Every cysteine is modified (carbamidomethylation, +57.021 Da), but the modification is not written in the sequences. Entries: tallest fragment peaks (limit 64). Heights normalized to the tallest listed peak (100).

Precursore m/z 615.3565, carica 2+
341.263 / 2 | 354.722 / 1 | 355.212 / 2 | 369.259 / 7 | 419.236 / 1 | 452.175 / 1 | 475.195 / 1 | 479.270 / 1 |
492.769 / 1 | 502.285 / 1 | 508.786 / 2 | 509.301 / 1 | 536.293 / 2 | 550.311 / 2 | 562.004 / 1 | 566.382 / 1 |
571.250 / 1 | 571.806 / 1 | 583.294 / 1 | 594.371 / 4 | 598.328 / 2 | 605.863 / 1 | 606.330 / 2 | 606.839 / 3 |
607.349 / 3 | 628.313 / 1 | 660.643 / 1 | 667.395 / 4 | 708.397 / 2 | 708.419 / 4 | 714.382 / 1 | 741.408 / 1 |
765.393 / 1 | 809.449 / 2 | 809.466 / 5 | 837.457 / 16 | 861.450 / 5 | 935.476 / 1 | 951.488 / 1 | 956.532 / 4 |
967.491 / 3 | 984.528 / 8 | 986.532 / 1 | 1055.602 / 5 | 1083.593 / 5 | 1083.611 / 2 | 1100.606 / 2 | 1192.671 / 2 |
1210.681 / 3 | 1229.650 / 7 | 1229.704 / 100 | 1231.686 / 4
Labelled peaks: {"precursor": 1229.704, "b7": 837.457, "b8": 984.528, "b3": 369.259, "a7": 809.466, "b9": 1083.593, "y9-H2O": 1055.602, "y7": 861.450, "y8-H2O": 956.532, "b5": 594.371, "b6": 708.419, "precursor-NH3²⁺": 606.839, "b8-NH3": 967.491, "a3": 341.263, "b7²⁺": 419.236, "b8²⁺": 492.769, "a5": 566.382}
Peptide: RVLPQNEFVK [very high]
PTMs: none | Elemental formula: C56H92N16O15 | Calculated mass: 1228.6928 Da | Matched intensity: 74% | Backbone bonds with an ion: 6 of 9 | Source protein: DUF2891 domain-containing protein (D1632_09125, A0A3M7LAI5) | Protein's organism: Chryseobacterium nematophagum | Measured neutral mass: 1228.698 Da | Residues the ladder does not order: R1-L3, P4-Q5

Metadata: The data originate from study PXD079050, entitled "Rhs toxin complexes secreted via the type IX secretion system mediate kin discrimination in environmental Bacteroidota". The material is from Chryseobacterium nematophagum. Conditions of this sample: material: culture supernatant (secreted proteins); time: overnight culture; extract: TCA precipitation. Enzyme used for proteolysis: trypsin. Instrument | timsTOF HT.